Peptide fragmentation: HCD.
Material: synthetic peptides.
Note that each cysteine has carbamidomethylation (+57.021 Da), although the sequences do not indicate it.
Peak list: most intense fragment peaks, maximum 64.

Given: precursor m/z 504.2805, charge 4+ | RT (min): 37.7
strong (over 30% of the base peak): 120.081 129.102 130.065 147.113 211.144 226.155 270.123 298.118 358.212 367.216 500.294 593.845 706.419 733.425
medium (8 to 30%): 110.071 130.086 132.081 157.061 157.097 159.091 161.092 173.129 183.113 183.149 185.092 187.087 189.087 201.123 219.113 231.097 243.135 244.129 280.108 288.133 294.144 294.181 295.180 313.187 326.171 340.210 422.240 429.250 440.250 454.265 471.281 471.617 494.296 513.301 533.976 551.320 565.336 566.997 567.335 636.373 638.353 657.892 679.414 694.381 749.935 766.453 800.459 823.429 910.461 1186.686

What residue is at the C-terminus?
Lysine, i.e. K.

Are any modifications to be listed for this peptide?
No modification to report.

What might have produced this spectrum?
EWVTSPKPLDKPAATVFK
Confidence: firm, 99%

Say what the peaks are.
120.081: immonium F | 129.102: y1-H2O | 130.086: y1-NH3 | 147.113: y1 | 157.097: internal SP-CO | 159.091: immonium W | 161.092: internal TS-CO | 173.129: internal VT-CO | 183.113: internal VT-H2O | 183.149: internal PL-CO | 185.092: internal SP | 189.087: internal TS | 201.123: internal VT | 211.144: internal PL | 226.155: internal PK | 244.129: internal DK | 288.133: a2 | 294.181: y2 | 298.118: b2-H2O | 313.187: internal SPK | 326.171: internal PLD | 358.212: y7-H2O++ | 367.216: y7++ | 440.250: internal PAATV | 454.265: internal KPLD | 471.281: y13+++ | 471.617: y13+++ isotope | 494.296: y4 | 500.294: y14+++ | 533.976: y15+++ | 551.320: internal PKPLD | 565.336: y5 | 566.997: y16+++ | 567.335: y16+++ isotope | 593.845: y11++ | 636.373: y6 | 657.892: y12++ | 679.414: internal PKPLDK | 706.419: y13++ | 733.425: y7 | 749.935: y14++ | 800.459: y15++ | 1186.686: y11

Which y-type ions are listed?
y1, y2, y4, y5, y6, y7, y11, y12, y13, y14, y15 and y16.